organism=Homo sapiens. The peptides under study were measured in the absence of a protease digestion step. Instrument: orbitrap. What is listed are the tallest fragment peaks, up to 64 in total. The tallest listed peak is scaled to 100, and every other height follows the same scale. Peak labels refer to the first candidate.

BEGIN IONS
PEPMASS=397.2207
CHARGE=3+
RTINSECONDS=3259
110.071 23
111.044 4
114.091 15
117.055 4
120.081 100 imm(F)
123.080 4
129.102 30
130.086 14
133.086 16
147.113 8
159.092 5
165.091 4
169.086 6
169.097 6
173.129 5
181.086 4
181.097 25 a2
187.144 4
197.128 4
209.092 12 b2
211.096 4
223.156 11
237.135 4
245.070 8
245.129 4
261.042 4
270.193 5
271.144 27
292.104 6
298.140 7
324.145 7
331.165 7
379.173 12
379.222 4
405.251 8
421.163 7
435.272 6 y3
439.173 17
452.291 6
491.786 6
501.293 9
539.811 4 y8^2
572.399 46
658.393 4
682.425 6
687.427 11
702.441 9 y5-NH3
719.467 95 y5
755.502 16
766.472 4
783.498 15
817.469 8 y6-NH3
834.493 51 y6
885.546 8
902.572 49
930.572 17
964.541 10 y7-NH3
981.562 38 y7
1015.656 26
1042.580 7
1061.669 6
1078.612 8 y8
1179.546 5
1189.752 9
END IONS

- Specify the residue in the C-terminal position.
  F = phenylalanine.

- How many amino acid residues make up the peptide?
  Number of residues: 9.

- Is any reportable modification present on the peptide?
  Yes. Modification entry: cyclisation to pyroglutamate on the N-terminus.

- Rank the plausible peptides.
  {"(pyro)-QPFDKRLRF": "99%"}

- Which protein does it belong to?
  Chromodomain Y-like protein (CDYL, Q9Y232), residues 322 to 330.

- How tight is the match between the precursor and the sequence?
  By calculation the m/z is 397.2207, which means an error of -0.1 ppm.